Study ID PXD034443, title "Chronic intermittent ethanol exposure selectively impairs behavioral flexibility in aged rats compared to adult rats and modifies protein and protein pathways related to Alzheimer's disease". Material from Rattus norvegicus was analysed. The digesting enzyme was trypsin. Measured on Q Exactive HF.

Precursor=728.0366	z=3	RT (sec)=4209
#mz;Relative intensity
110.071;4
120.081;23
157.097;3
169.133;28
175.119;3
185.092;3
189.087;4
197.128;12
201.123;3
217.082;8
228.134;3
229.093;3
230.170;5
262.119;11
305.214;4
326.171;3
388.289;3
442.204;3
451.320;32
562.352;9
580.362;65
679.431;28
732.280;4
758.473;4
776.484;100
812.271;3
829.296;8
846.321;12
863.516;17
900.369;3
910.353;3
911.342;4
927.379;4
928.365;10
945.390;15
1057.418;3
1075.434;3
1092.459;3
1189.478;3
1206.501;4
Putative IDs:
1) TDTGENNNVFNLSPVEK(+304.21), probability 99%
Mods: a TMTpro tag on K17
Chemical formula: C87[13C]7H149N23[15N]2O34
Intensity explained: 93%
Bond coverage: 11 of 16
Source protein: Phosphatidylinositol transfer protein, membrane-associated 2 (Pitpnm2, A0A8I6AUE0)
Location: 117-133
Organism: Rattus norvegicus
Fragment matches: imm. F (120.081); int(SP-CO) (157.097); int(PV-CO) (169.133); int(SP) (185.092); a2+ (189.087); int(PV) (197.128); int(LS) (201.123); b2+ (217.082); int(NL) (228.134); int(NN) (229.093); int(FN) (262.119); intact tag (305.214); int(PVE) (326.171); int(NNNV) (442.204); y1+ (451.320); y2-H2O+ (562.352); y2+ (580.362); y3+ (679.431); b7+ (732.280); y4-H2O+ (758.473); y4+ (776.484); b8-NH3+ (829.296); b8+ (846.321); y5+ (863.516); b9-H2O+ (927.379); b9-NH3+ (928.365); b9+ (945.390); b10-NH3+ (1075.434); b10+ (1092.459); b11-NH3+ (1189.478); b11+ (1206.501)